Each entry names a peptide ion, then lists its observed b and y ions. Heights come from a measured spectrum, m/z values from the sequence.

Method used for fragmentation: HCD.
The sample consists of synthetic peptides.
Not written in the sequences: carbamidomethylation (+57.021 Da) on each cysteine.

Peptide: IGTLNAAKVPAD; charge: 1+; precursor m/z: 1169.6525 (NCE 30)
[302.135, 107] [y3];
[499.287, 44] [b5];
[529.298, 77] [y5];
[570.325, 73] [b6];
[600.335, 25] [y6];
[641.362, 127] [b7];
[769.457, 281] [b8];
[868.525, 999] [b9];
[965.578, 24] [b10];
[1036.615, 24] [b11]

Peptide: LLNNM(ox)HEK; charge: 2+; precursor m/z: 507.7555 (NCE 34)
[147.113, 262] [y1];
[227.175, 289] [b2];
[276.155, 62] [y2];
[394.671, 178] [y6^2+];
[413.214, 192] [y3];
[451.213, 446] [y7^2+];
[560.250, 45] [y4];
[674.293, 272] [y5];
[788.336, 999] [y6];
[901.420, 271] [y7]

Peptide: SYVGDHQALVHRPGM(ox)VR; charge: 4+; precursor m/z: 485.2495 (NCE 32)
[175.119, 42] [y1];
[251.103, 171] [b2];
[434.732, 29] [y7^2+];
[472.926, 192] [y12^3+];
[484.266, 47] [y8^2+];
[511.269, 58] [y13^3+];
[530.276, 478] [y14^3+];
[540.808, 41] [y9^2+];
[563.298, 999] [y15^3+];
[575.297, 24] [y5];
[576.327, 150] [y10^2+];
[617.653, 39] [y16^3+];
[640.356, 185] [y11^2+];
[766.399, 16] [y13^2+];
[794.910, 43] [y14^2+]

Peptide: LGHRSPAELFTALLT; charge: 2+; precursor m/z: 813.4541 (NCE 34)
[120.066, 10] [y1];
[233.150, 81] [y2];
[308.172, 28] [b3];
[360.201, 32] [b7^2+];
[424.722, 541] [b8^2+];
[464.273, 61] [b4];
[481.264, 999] [b9^2+];
[551.305, 47] [b5];
[554.799, 455] [b10^2+];
[605.322, 472] [b11^2+];
[640.841, 364] [b12^2+];
[648.358, 5] [b6];
[697.383, 80] [b13^2+];
[719.395, 55] [b7];
[753.925, 8] [b14^2+];
[848.437, 361] [b8];
[961.521, 284] [b9];
[1108.590, 93] [b10];
[1209.637, 30] [b11];
[1280.675, 135] [b12];
[1393.759, 71] [b13]

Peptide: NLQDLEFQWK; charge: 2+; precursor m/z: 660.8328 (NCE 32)
[147.113, 186] [y1];
[228.134, 520] [b2];
[333.192, 639] [y2];
[356.193, 269] [b3];
[369.184, 7] [y5^2+];
[425.727, 16] [y6^2+];
[461.251, 259] [y3];
[471.220, 124] [b4];
[547.269, 41] [y8^2+];
[584.304, 23] [b5];
[603.811, 15] [y9^2+];
[608.319, 682] [y4];
[713.346, 18] [b6];
[737.362, 481] [y5];
[850.446, 465] [y6];
[860.415, 27] [b7];
[965.473, 999] [y7];
[988.473, 7] [b8];
[1093.531, 712] [y8];
[1206.615, 16] [y9]

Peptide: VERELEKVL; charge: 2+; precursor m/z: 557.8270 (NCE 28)
[132.102, 25] [y1];
[229.118, 14] [b2];
[231.170, 143] [y2];
[359.265, 32] [y3];
[378.698, 8] [b6^2+];
[385.219, 11] [b3];
[442.745, 213] [b7^2+];
[443.771, 19] [y7^2+];
[488.308, 6] [y4];
[492.280, 999] [b8^2+];
[514.262, 23] [b4];
[627.346, 63] [b5];
[756.389, 412] [b6];
[884.484, 437] [b7];
[1015.578, 8] [y8]

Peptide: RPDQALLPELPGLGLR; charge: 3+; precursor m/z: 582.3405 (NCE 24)
[175.119, 7] [y1];
[249.127, 3] [b4^2+];
[254.161, 8] [b2];
[284.646, 45] [b5^2+];
[288.203, 4] [y2];
[306.695, 357] [y6^2+];
[341.188, 158] [b6^2+];
[345.224, 29] [y3];
[363.237, 54] [y7^2+];
[369.188, 14] [b3];
[397.730, 149] [b7^2+];
[446.256, 32] [b8^2+];
[458.309, 14] [y4];
[476.285, 999] [y9^2+];
[497.247, 12] [b4];
[510.777, 99] [b9^2+];
[515.330, 58] [y5];
[532.827, 74] [y10^2+];
[567.319, 52] [b10^2+];
[568.284, 180] [b5];
[612.383, 851] [y6];
[615.846, 4] [b11^2+];
[644.356, 4] [b12^2+];
[681.368, 519] [b6];
[700.898, 2] [b13^2+];
[725.467, 114] [y7];
[794.452, 772] [b7];
[854.509, 58] [y8];
[951.562, 518] [y9];
[1020.547, 202] [b9];
[1064.646, 17] [y10];
[1133.631, 100] [b10];
[1287.706, 1] [b12]

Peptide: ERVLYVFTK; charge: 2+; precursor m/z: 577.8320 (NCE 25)
[147.113, 470] [y1];
[248.160, 653] [y2];
[286.151, 61] [b2];
[380.721, 42] [b6^2+];
[395.229, 362] [y3];
[454.255, 54] [b7^2+];
[494.297, 96] [y4];
[498.303, 78] [b4];
[504.779, 129] [b8^2+];
[513.311, 825] [y8^2+];
[657.361, 98] [y5];
[661.367, 208] [b5];
[760.435, 754] [b6];
[770.445, 66] [y6];
[869.513, 111] [y7];
[907.504, 999] [b7];
[1008.551, 576] [b8]

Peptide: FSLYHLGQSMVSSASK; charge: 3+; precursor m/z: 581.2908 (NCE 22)
[147.113, 6] [y1];
[234.145, 21] [y2];
[235.108, 283] [b2];
[289.661, 40] [y6^2+];
[305.182, 6] [y3];
[348.192, 7] [b3];
[355.181, 47] [y7^2+];
[381.203, 12] [b6^2+];
[392.214, 40] [y4];
[398.697, 61] [y8^2+];
[462.726, 10] [y9^2+];
[473.743, 108] [b8^2+];
[479.246, 300] [y5];
[517.259, 111] [b9^2+];
[547.779, 30] [y11^2+];
[578.314, 533] [y6];
[582.779, 169] [b10^2+];
[616.309, 126] [y12^2+];
[632.313, 54] [b11^2+];
[648.314, 43] [b5];
[697.840, 279] [y13^2+];
[709.355, 154] [y7];
[754.382, 999] [y14^2+];
[761.398, 13] [b6];
[796.387, 222] [y8];
[797.898, 711] [y15^2+];
[818.420, 28] [b7];
[924.445, 12] [y9];
[946.478, 75] [b8];
[981.467, 79] [y10];
[1033.510, 74] [b9];
[1094.551, 12] [y11];
[1164.551, 37] [b10]

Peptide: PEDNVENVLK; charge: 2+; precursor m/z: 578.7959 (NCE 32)
[147.113, 696] [y1];
[227.103, 999] [b2];
[260.197, 587] [y2];
[342.130, 400] [b3];
[359.265, 108] [y3];
[456.173, 224] [b4];
[473.308, 252] [y4];
[530.269, 32] [y9^2+];
[555.241, 264] [b5];
[602.351, 430] [y5];
[684.284, 166] [b6];
[701.419, 181] [y6];
[798.326, 265] [b7];
[815.462, 263] [y7];
[897.395, 270] [b8];
[930.489, 960] [y8];
[1010.479, 56] [b9];
[1059.532, 718] [y9]

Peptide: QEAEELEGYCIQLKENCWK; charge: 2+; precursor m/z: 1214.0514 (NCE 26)
[329.146, 89] [b3];
[333.192, 135] [y2];
[458.188, 168] [b4];
[493.223, 129] [y3];
[587.231, 319] [b5];
[607.266, 498] [y4];
[700.315, 360] [b6];
[736.308, 705] [y5];
[829.357, 470] [b7];
[864.398, 682] [y13^2+];
[864.403, 682] [y6];
[920.940, 305] [y14^2+];
[977.487, 563] [y7];
[985.461, 152] [y15^2+];
[1049.442, 491] [b9];
[1049.982, 326] [y16^2+];
[1085.501, 999] [y17^2+];
[1105.546, 567] [y8];
[1140.999, 138] [b18^2+];
[1150.022, 151] [y18^2+];
[1209.473, 108] [b10];
[1218.630, 153] [y9];
[1378.661, 709] [y10];
[1598.745, 657] [y12]

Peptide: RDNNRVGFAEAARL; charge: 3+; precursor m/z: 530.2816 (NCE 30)
[132.102, 972] [y1];
[272.135, 676] [b2];
[328.665, 726] [b5^2+];
[359.240, 156] [y3];
[389.216, 156] [y7^2+];
[430.277, 561] [y4];
[480.244, 153] [b8^2+];
[515.763, 272] [b9^2+];
[559.320, 788] [y5];
[580.284, 999] [b10^2+];
[615.802, 431] [b11^2+];
[630.357, 724] [y6];
[651.321, 698] [b12^2+];
[659.355, 865] [y12^2+];
[716.868, 255] [y13^2+];
[777.425, 225] [y7];
[834.447, 517] [y8];
[933.515, 233] [y9]

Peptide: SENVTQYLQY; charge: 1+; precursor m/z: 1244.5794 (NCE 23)
[217.082, 3] [b2];
[310.140, 50] [y2];
[331.125, 36] [b3];
[423.224, 27] [y3];
[430.193, 140] [b4];
[531.241, 84] [b5];
[586.287, 103] [y4];
[659.299, 341] [b6];
[714.346, 213] [y5];
[815.393, 211] [y6];
[822.363, 902] [b7];
[914.462, 29] [y7];
[935.447, 999] [b8];
[1028.505, 92] [y8];
[1063.505, 690] [b9]

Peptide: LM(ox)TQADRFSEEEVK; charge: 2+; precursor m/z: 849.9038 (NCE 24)
[147.113, 399] [y1];
[246.181, 999] [y2];
[261.127, 122] [b2];
[375.224, 191] [y3];
[504.266, 233] [y4];
[662.796, 224] [b11^2+];
[727.317, 896] [b12^2+];
[776.851, 165] [b13^2+];
[793.362, 224] [y13^2+];
[1023.511, 352] [y8];
[1195.541, 128] [b10];
[1324.584, 257] [b11];
[1438.681, 186] [y12];
[1453.626, 777] [b12];
[1552.695, 519] [b13]